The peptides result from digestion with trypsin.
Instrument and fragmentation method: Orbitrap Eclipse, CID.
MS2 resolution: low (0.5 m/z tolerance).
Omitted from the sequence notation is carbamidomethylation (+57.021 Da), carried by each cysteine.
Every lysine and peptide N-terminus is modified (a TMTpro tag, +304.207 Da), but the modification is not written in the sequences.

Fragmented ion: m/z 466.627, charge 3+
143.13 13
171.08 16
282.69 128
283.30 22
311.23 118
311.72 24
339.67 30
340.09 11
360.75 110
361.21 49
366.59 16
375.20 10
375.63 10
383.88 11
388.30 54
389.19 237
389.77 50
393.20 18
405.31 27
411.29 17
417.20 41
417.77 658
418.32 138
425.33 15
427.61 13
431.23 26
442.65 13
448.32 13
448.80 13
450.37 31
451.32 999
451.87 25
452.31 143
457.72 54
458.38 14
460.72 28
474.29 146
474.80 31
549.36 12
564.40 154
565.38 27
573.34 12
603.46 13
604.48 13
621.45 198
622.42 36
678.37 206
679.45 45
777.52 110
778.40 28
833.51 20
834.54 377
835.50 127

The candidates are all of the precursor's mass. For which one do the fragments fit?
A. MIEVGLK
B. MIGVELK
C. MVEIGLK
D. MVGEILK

Answer: A

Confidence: high, 98%
Assignments: 451.32 is y(1), 417.77 is b(5)++, 834.54 is b(5), 389.19 is b(4)++, 678.37 is b(3), 621.45 is y(3), 564.40 is y(2), 474.29 is b(6)++, 282.69 is y(2)++, 835.50 is b(5) M+1, 311.23 is y(3)++, 777.52 is b(4), 360.75 is y(4)++, 679.45 is b(3) M+1, 622.42 is y(3) M+1, 460.72 is precursor-H2O+++, 778.40 is b(4) M+1, 565.38 is y(2) M+1